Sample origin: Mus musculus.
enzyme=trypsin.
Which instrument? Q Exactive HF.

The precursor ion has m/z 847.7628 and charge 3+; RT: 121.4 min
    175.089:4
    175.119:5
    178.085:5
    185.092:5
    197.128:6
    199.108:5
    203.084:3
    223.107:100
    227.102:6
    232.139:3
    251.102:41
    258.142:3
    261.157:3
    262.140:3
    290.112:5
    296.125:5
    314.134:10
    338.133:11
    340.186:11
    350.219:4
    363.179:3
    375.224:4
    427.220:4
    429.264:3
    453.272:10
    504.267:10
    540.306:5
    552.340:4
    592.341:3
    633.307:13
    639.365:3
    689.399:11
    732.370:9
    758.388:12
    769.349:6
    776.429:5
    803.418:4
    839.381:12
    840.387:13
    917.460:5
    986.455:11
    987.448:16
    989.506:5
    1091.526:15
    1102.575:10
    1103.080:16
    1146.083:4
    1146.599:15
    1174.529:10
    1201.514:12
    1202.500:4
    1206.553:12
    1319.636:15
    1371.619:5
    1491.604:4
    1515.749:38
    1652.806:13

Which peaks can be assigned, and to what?
int(SP) 185.092, int(PV) 197.128, int(PE-CO) 199.108, a2 223.107, int(PE) 227.102, b2 251.102, y2-H2O 258.142, int(SPE-H2O) 296.125, int(SPE) 314.134, b3 338.133, int(PEL) 340.186, int(IVH) 350.219, y3 375.224, int(SPEL) 427.220, int(PELI) 453.272, y4 504.267, int(PELIV) 552.340, y5 633.307, int(PELIVH) 689.399, y6 732.370, y14++ 758.388, y7 803.418, y8 917.460, y9-NH3 987.448, y10 1091.526, y20++ 1102.575, y20++ M+1 1103.080, y21++ 1146.083, y11 1206.553, y12 1319.636, y14 1515.749, y15 1652.806

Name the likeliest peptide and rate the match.
SYSPELIVHPVLDSSNAVEEVEK
How sure: 0.99
Could also be: none close

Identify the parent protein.
ATP-dependent (S)-NAD(P)H-hydrate dehydratase (Naxd, Q9CZ42), residues 114 to 136.

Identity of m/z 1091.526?
m/z 1091.526 is assigned as y10, that is, the last 10 residues (SSNAVEEVEK), charge 1+.

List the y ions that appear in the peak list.
y3, y4, y5, y6, y7, y8, y10, y11, y12, y14, y15, y20 and y21.

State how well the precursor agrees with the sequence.
The theoretical m/z is 847.7621, which gives an error of +0.8 ppm.